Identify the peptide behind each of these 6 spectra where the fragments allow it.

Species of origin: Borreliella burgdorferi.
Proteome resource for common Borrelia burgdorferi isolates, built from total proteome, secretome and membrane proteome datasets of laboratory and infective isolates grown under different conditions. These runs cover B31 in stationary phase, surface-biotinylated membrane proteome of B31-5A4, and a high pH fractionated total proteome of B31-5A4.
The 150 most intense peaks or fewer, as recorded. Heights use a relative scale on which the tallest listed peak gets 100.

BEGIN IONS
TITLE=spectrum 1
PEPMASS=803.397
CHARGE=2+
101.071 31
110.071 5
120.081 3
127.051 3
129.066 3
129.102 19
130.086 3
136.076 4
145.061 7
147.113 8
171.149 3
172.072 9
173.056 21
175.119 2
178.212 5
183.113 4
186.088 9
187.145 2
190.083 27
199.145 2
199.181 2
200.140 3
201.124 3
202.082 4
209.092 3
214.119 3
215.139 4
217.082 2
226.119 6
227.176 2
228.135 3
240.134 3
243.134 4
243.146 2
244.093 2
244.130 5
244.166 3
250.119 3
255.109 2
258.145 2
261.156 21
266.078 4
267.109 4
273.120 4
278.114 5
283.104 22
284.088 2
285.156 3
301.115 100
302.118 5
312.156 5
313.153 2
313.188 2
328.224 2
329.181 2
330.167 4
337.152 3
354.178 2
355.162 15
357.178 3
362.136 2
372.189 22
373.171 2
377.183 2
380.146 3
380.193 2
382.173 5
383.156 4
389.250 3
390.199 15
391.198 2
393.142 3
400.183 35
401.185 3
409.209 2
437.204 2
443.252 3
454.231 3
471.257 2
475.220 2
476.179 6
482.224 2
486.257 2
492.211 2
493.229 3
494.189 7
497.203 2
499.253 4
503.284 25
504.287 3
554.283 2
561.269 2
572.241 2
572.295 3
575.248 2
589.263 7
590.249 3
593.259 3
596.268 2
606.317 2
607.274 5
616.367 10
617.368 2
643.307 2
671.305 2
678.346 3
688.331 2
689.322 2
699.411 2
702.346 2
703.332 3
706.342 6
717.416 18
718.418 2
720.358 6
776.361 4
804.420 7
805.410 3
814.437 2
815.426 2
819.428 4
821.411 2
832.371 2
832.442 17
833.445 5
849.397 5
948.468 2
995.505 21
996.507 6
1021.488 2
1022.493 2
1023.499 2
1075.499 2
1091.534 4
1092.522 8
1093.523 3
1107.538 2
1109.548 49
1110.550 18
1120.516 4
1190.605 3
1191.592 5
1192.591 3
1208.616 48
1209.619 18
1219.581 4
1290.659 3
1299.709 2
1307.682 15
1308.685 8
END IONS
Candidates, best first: no reliable match

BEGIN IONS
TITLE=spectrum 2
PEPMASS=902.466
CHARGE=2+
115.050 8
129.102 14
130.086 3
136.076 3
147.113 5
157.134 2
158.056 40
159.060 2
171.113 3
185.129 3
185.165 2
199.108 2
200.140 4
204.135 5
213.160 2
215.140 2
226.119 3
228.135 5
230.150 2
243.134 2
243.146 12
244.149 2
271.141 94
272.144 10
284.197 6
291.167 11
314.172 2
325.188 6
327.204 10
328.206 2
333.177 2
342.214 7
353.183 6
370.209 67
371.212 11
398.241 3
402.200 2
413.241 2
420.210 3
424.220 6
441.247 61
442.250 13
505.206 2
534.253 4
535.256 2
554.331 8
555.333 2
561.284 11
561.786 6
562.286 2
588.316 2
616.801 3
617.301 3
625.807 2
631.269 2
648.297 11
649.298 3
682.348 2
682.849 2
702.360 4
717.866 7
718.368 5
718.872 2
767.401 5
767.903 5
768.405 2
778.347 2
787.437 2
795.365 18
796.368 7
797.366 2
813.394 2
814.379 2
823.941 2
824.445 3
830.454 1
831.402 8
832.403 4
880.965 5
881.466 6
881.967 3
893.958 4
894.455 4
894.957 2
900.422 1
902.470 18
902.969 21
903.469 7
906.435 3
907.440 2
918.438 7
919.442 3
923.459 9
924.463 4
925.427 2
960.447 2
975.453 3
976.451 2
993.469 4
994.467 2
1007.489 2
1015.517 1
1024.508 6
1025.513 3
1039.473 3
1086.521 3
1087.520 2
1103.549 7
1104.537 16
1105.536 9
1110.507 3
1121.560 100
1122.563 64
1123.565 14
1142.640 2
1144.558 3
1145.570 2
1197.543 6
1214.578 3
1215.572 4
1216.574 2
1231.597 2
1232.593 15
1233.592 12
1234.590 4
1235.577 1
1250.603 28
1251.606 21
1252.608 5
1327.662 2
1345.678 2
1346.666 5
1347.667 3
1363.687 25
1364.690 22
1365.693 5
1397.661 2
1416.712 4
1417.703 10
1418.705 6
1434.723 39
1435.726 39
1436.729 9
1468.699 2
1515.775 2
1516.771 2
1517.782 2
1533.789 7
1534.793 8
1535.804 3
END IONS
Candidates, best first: {"[Acetyl]-N[Deamidated]LVALEPTKFNNESGK": "90%"}
Mods: acetylation on the N-terminus and deamidation on N1 | Theoretical neutral mass: 1802.9050 Da | Cleavages seen: 15 of 15 | Residues whose order the peaks leave open: none
Annotated peaks: 129.10 (y1-H2O) | 130.09 (y1-NH3) | 147.11 (y1) | 157.13 (int AL-CO) | 171.11 (int VA) | 185.13 (int AL) | 185.17 (int LV-CO) | 199.11 (int PT) | 204.14 (y2) | 213.16 (int LV) | 230.15 (int TK) | 243.13 (a2) | 284.20 (int LVA) | 291.17 (y3) | 314.17 (int ALE) | 327.20 (int PTK) | 328.21 (int PTK isotope) | 402.20 (y4-H2O) | 413.24 (int VALE) | 420.21 (y4) | 505.21 (int FNNE) | 534.25 (y5) | 535.26 (y5 isotope) | 561.28 (y10(2+)) | 561.79 (y10(2+) isotope) | 562.29 (y10(2+) 2nd isotope) | 588.32 (int PTKFN) | 616.80 (y11-H2O(2+)) | 617.30 (y11-H2O(2+) isotope) | 625.81 (y11(2+)) | 631.27 (y6-NH3) | 648.30 (y6) | 649.30 (y6 isotope) | 682.35 (y12(2+)) | 682.85 (y12(2+) isotope) | 702.36 (int PTKFNN) | 717.87 (y13(2+)) | 718.37 (y13(2+) isotope) | 718.87 (y13(2+) 2nd isotope) | 767.40 (y14(2+)) | 767.90 (y14(2+) isotope) | 768.41 (y14(2+) 2nd isotope) | 795.37 (y7) | 796.37 (y7 isotope) | 797.37 (y7 2nd isotope) | 823.94 (y15(2+)) | 824.45 (y15(2+) isotope) | 881.47 (b8) | 902.47 (precursor(2+)) | 902.97 (precursor(2+) isotope) | 903.47 (precursor(2+) 2nd isotope) | 906.44 (y8-NH3) | 907.44 (y8-NH3 isotope) | 923.46 (y8) | 924.46 (y8 isotope) | 1007.49 (y9-NH3) | 1024.51 (y9) | 1025.51 (y9 isotope) | 1103.55 (y10-H2O) | 1104.54 (y10-NH3) | 1105.54 (y10-NH3 isotope) | 1121.56 (y10) | 1122.56 (y10 isotope) | 1123.57 (y10 2nd isotope) | 1232.59 (y11-H2O) | 1233.59 (y11-H2O isotope) | 1234.59 (y11-H2O 2nd isotope) | 1235.58 (y11-H2O 3rd isotope) | 1250.60 (y11) | 1251.61 (y11 isotope) | 1252.61 (y11 2nd isotope) | 1345.68 (y12-H2O) | 1346.67 (y12-NH3) | 1347.67 (y12-NH3 isotope) | 1363.69 (y12) | 1364.69 (y12 isotope) | 1365.69 (y12 2nd isotope) | 1416.71 (y13-H2O) | 1417.70 (y13-NH3) | 1418.71 (y13-NH3 isotope) | 1434.72 (y13) | 1435.73 (y13 isotope) | 1436.73 (y13 2nd isotope) | 1515.78 (y14-H2O) | 1516.77 (y14-NH3) | 1517.78 (y14-NH3 isotope) | 1533.79 (y14) | 1534.79 (y14 isotope) | 1535.80 (y14 2nd isotope)

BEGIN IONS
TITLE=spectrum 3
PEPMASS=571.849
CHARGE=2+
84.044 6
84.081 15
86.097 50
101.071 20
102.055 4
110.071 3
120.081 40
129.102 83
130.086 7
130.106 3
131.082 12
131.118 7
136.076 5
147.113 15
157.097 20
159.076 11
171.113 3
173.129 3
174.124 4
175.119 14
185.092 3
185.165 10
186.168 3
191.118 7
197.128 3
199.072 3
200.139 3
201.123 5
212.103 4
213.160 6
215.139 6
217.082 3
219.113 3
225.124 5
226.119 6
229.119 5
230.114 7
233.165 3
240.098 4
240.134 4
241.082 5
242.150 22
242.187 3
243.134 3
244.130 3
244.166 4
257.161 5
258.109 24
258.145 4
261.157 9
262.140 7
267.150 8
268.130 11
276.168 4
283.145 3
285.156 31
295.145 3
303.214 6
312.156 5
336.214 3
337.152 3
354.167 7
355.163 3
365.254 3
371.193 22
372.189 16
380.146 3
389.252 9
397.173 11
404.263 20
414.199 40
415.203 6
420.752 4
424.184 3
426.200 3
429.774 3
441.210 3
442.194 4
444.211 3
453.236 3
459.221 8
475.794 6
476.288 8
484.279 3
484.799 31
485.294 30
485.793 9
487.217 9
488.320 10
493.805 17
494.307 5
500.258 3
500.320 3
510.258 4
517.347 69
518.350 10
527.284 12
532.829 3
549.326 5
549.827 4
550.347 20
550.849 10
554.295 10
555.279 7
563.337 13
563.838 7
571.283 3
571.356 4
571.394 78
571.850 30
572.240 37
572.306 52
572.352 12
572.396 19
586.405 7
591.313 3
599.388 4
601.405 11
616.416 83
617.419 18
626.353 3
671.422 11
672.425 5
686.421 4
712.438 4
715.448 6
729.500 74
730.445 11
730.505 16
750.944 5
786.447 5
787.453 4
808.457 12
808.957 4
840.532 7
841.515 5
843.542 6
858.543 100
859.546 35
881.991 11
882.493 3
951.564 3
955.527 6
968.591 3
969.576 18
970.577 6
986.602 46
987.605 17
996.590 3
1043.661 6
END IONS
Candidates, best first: {"[Acetyl]-IQELVLTRK selected as M+1": "85%"}
Mods: acetylation on the N-terminus | Theoretical neutral mass: 1140.6867 Da | Cleavages seen: 8 of 8 | Residues whose order the peaks leave open: none
Annotated peaks: 84.04 (imm E-H2O) | 84.08 (imm K-NH3) | 86.10 (imm L/I) | 101.07 (imm Q) | 102.06 (imm E) | 129.10 (y1-H2O) | 130.09 (y1-NH3) | 130.11 (y1-H2O isotope) | 147.11 (y1) | 185.17 (int LV-CO) | 186.17 (int LV-CO isotope) | 197.13 (int LT-H2O) | 213.16 (int LV) | 215.14 (int LT) | 225.12 (int EL-H2O) | 230.11 (int QE-CO) | 240.10 (int QE-H2O) | 243.13 (int EL) | 258.11 (int QE) | 303.21 (y2) | 365.25 (y6(2+)) | 371.19 (int QEL) | 404.26 (y3) | 429.77 (y7(2+)) | 484.80 (y8-H2O(2+)) | 485.29 (y8-NH3(2+)) | 485.79 (y8-NH3(2+) isotope) | 493.81 (y8(2+)) | 494.31 (y8(2+) isotope) | 500.32 (y4-NH3) | 517.35 (y4) | 518.35 (y4 isotope) | 571.36 (precursor(2+)) | 571.85 (precursor(2+) isotope) | 572.35 (precursor(2+) 2nd isotope) | 599.39 (y5-NH3) | 616.42 (y5) | 617.42 (y5 isotope) | 729.50 (y6) | 730.51 (y6 isotope) | 840.53 (y7-H2O) | 841.52 (y7-NH3) | 858.54 (y7) | 859.55 (y7 isotope) | 968.59 (y8-H2O) | 969.58 (y8-NH3) | 970.58 (y8-NH3 isotope) | 986.60 (y8) | 987.61 (y8 isotope)

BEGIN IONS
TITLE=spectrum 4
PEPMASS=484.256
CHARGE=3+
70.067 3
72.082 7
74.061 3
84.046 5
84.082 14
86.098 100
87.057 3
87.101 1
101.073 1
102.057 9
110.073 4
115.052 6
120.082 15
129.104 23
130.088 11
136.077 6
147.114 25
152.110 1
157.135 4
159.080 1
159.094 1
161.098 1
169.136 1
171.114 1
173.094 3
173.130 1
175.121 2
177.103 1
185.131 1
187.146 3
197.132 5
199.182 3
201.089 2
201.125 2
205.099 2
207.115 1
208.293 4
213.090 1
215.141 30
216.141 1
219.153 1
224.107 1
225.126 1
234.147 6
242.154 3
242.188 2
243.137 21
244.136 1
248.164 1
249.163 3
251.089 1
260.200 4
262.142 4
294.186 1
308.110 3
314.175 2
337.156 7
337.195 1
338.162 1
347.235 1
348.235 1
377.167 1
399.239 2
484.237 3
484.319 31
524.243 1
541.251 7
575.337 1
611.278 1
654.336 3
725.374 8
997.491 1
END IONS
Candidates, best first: no confident match

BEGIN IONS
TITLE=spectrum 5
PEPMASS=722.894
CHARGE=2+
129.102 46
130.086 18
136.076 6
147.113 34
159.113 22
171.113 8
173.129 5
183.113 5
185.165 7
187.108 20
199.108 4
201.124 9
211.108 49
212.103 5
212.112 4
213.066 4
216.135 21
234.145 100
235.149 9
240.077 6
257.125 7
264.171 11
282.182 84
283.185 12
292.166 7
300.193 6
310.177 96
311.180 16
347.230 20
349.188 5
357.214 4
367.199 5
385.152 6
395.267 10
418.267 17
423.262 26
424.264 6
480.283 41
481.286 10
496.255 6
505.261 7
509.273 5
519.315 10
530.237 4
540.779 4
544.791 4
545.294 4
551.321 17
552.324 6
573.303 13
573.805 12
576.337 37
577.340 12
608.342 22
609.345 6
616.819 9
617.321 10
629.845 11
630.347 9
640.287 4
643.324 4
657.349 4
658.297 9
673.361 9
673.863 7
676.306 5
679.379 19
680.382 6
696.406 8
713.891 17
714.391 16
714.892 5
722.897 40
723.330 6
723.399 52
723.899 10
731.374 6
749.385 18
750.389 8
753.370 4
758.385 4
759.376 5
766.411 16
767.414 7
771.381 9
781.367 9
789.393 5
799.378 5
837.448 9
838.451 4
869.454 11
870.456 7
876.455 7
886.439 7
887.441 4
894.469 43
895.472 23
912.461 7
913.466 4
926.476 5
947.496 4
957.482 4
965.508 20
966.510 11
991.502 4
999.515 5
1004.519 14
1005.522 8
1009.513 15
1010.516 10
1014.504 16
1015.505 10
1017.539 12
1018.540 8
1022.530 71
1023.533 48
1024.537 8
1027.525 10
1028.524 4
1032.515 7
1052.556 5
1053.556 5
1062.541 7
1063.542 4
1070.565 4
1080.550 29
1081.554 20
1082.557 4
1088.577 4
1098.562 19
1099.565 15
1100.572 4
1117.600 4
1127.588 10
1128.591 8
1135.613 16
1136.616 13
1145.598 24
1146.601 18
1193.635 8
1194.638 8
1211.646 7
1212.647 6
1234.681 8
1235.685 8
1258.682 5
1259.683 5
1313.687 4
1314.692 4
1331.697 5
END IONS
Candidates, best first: unidentified

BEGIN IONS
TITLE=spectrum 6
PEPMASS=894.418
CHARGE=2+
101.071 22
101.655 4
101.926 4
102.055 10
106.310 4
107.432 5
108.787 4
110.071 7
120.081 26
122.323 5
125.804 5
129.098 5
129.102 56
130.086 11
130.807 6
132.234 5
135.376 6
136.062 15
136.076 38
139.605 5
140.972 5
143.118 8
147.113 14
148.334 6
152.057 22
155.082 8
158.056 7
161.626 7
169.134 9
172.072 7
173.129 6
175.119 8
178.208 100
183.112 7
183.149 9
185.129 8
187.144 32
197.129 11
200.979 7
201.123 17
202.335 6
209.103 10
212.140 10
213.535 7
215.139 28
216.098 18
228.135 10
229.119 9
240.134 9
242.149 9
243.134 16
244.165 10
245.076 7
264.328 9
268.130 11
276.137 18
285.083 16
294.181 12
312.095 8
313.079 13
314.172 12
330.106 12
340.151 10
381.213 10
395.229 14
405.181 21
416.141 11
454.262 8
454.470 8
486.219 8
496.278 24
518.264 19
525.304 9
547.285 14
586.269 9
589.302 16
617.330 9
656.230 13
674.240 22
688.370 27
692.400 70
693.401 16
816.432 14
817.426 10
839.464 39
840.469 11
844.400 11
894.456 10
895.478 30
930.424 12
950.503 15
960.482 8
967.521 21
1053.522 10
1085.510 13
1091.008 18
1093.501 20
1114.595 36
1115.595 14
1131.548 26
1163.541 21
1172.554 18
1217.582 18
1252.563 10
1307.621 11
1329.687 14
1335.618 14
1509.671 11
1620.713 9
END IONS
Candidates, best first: {"[Acetyl]-N[Deamidated]GDENTFQFPVTTFK": "70%", "[Acetyl]-NGDENTFQFPVTTFK selected as M+1": "20%"}
The 1 Da shift has two readings: isotope or deamidation.
Annotated peaks (first sequence): 101.07 (imm Q) | 102.06 (imm E) | 120.08 (imm F) | 129.10 (y1-H2O) | 130.09 (y1-NH3) | 147.11 (y1) | 294.18 (y2) | 395.23 (y3) | 416.14 (int GDEN) | 496.28 (y4) | 692.40 (y6) | 693.40 (y6 isotope) | 839.46 (y7) | 840.47 (y7 isotope) | 950.50 (y8-NH3) | 967.52 (y8) | 1114.60 (y9) | 1115.60 (y9 isotope) | 1329.69 (y11)